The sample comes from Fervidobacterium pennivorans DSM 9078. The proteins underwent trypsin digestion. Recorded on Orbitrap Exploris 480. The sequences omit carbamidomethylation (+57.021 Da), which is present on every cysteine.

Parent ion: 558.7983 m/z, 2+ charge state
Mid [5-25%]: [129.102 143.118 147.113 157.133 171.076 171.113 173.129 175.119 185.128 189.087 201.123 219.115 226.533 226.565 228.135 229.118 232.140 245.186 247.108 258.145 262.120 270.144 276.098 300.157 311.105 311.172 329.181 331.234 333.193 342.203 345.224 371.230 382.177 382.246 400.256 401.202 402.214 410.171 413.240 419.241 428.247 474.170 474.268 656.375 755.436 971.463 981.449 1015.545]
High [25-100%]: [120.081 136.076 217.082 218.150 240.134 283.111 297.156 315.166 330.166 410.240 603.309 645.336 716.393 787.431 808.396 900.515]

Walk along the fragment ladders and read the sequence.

Neutral mass 1115.582 Da (precursor m/z 558.7983, 2+).

Here is the y series, read from the C-terminus and starting from water plus a proton (19.018):
y1 175.119: +156.101 = R
y2 232.140: +57.021 = G
y3 345.224: +113.084 = L/I
y4 474.268: +129.044 = E
y5 603.309: +129.041 = E
y6 716.393: +113.084 = L/I
y7 787.431: +71.038 = A
y8 900.515: +113.084 = L/I
y9 1015.545: +115.030 = D
Interval from the last y ion to the full peptide (MH+): 101.04 = T

With a proton (1.007) as the starting point, the b ladder from the N-terminus reads:
b2 217.082: +216.075 = a gap, perhaps D + T, or E + S
b3 330.166: +113.084 = L/I
b4 401.202: +71.036 = A

Matched to TDIALEELGR, 1115.582 Da calc. Telling L from I takes more than these masses.

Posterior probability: 0.99
Marked peaks: y1 = 175.12; a2 = 189.09; b2 = 217.08; y2 = 232.14; int. DIA = 300.16; b3 = 330.17; y3 = 345.22; b4 = 401.20; int. DIAL = 413.24; y4 = 474.27; y5 = 603.31; y6 = 716.39; y7 = 787.43; y8 = 900.52; y9 = 1015.55